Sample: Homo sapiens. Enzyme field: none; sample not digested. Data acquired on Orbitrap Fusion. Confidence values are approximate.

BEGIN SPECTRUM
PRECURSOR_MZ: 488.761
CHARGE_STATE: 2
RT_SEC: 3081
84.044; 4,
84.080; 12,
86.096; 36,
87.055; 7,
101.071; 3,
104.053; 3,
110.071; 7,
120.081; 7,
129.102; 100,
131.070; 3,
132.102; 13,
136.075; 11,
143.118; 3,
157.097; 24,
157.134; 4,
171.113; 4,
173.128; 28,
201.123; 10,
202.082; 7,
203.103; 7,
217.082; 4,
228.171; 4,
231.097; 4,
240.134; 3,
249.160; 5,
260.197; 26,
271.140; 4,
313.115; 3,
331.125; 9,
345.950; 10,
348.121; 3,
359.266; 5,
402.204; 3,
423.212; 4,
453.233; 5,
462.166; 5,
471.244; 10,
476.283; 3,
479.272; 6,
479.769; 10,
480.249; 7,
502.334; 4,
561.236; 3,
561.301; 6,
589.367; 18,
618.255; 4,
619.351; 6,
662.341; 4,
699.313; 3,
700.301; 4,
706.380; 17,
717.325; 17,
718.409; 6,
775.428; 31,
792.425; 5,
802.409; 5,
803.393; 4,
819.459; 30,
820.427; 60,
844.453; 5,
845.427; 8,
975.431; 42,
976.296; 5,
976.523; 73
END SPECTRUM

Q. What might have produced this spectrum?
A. GVNSEMVKL (prob. 99%)

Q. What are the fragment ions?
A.
y1 132.102
y2 260.197
y3 359.266
y5 619.351
y6 706.380
y7 820.427
b2 157.097
b3 271.140
b6 618.255
b7 717.325
b8 845.427
b8²⁺ 423.212
y7-H2O 802.409
y7-NH3 803.393
y7-NH3²⁺ 402.204
b7-H2O 699.313
b7-NH3 700.301
a2 129.102
precursor-NH3²⁺ 480.249
int NS 202.082
int SE 217.082
int VK 228.171
int NSE-H2O 313.115
int NSE 331.125
int SEM 348.121
int NSEM 462.166
imm(E-H2O) 84.044
imm(K-NH3) 84.080
imm(L/I) 86.096
imm(N) 87.055
imm(M) 104.053

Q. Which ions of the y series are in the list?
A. y1, y2, y3, y5, y6 and y7.

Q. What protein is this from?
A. WD repeat-containing protein 82 (WDR82, Q6UXN9), residues 165 to 173.

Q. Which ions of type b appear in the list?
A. b2, b3, b6, b7 and b8.